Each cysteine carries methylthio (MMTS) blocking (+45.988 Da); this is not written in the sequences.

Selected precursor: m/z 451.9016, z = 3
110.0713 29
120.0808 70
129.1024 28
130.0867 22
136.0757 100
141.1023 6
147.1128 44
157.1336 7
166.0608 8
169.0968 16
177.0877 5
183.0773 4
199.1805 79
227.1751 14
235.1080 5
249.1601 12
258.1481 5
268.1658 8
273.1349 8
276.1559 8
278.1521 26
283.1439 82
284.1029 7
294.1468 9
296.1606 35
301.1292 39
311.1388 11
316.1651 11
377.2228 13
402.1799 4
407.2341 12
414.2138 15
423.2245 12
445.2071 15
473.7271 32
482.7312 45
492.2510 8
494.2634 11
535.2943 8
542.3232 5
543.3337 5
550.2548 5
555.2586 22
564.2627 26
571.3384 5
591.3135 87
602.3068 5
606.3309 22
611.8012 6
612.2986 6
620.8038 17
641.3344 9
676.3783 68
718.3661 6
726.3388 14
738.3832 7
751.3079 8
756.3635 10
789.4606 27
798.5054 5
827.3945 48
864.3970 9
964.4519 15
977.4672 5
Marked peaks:
m/z 147.1128: y1
m/z 278.1521: y2
m/z 377.2228: y3
m/z 492.2510: y4
m/z 726.3388: y6
m/z 827.3945: y7
m/z 964.4519: y8
m/z 482.7312: y8++
m/z 564.2627: y9++
m/z 620.8038: y10++
m/z 227.1751: b2
m/z 977.4672: b8
m/z 129.1024: y1-H2O
m/z 130.0867: y1-NH3
m/z 473.7271: y8-H2O++
m/z 555.2586: y9-H2O++
m/z 611.8012: y10-H2O++
m/z 612.2986: y10-NH3++
m/z 199.1805: a2
m/z 235.1080: SF internal
m/z 273.1349: YH-CO internal
m/z 301.1292: YH internal
m/z 402.1799: YHT internal
m/z 414.2138: IYH internal
m/z 110.0713: imm. H
m/z 120.0808: imm. F
m/z 136.0757: imm. Y
Best hit: IIYHTSFDVMK
Estimated confidence: almost certain, 99%
Runners-up: -
Theoretical neutral mass: 1352.6799 Da
Backbone bonds with an ion: 9 of 10
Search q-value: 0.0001
Neutral mass: 1352.683 Da
Stretches of unproven order: S6-F7
Probably mixed in: YFPAFEK (2+, m/z 451.23): y2 276.1559, b2 311.1388, y3 423.2245, y4 494.2634, y5 591.3135, y6 738.3832

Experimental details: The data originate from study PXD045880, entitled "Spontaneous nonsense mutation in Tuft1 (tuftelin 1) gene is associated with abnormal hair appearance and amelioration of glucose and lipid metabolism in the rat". Species of origin: Rattus norvegicus. Protease: trypsin. Recorded with HCD fragmentation (instrument: Orbitrap Exploris 480).